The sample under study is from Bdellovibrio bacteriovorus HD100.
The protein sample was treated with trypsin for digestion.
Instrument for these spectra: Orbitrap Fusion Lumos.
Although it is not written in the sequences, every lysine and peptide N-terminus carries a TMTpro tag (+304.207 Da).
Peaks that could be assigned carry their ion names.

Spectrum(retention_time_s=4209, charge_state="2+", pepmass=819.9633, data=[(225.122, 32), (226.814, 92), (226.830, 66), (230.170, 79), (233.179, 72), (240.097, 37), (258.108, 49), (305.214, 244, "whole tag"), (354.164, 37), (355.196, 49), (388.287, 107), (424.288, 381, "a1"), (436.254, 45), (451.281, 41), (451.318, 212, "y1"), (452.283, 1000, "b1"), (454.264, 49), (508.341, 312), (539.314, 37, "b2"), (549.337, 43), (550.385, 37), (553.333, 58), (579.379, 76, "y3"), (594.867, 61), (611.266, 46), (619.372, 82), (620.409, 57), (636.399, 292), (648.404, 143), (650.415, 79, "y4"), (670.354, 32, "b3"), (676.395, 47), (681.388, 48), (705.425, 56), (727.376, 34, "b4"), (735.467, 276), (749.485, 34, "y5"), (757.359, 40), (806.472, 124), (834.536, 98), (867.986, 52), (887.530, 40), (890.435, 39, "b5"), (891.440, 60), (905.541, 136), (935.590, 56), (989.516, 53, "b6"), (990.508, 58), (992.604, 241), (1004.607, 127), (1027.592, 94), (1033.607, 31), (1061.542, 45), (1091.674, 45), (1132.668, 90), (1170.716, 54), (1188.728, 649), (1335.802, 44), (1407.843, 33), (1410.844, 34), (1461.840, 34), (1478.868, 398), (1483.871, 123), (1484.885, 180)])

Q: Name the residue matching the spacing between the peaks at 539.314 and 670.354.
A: The interval measures 131.040 and matches methionine (M), residue mass 131.040.

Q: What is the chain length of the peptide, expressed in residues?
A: Number of residues: 10.

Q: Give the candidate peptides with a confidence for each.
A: FSMGYVAGAK
Posterior probability: 0.98
Probable second peptide in the scan: FPVGTVVQGK/2 at m/z 820.51, with y2 508.341, b2 549.337, y3 636.399, b3 648.404, b4 705.425, y4 735.467, b5 806.472, y5 834.536, b6 905.541, y6 935.590, y7 992.604, b7 1004.607, y8 1091.674, b8 1132.668, y9 1188.728